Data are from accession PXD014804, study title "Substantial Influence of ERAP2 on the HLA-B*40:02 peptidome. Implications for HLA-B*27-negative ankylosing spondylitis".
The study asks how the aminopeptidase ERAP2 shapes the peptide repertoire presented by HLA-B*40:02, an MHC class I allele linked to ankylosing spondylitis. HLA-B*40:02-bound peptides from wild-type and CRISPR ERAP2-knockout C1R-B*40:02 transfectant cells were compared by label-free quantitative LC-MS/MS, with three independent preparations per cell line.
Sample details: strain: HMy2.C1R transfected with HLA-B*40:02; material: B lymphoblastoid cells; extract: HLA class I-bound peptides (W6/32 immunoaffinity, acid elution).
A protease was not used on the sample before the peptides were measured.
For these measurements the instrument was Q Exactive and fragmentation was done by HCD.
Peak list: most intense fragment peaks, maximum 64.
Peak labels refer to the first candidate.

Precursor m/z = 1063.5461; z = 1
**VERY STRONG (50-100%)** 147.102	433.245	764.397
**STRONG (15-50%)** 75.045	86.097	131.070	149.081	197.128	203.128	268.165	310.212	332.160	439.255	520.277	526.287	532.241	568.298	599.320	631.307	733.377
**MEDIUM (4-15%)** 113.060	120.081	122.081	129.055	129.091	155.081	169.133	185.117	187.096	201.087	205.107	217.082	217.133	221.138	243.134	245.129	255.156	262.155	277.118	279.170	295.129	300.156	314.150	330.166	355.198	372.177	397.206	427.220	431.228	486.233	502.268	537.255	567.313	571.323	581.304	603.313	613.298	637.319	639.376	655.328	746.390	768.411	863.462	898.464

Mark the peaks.
y2 (279.17) | y4 (433.25) | y5 (520.28) | y7 (764.40) | y8 (863.46) | b2 (201.09) | b3 (300.16) | b4 (397.21) | b6 (631.31) | b9 (898.46) | y5-H2O (502.27) | y7-H2O (746.39) | b6-H2O (613.30) | a6 (603.31) | internal PGL (268.17) | internal PFS-H2O (314.15) | internal PFS (332.16) | internal SPGL (355.20) | internal VPFS (431.23) | internal PFSPG (486.23) | internal PFSPGL (599.32) | immonium L/I (86.10) | immonium F (120.08)

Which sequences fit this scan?
AEVPFSPGLF
Chance of being right: 99%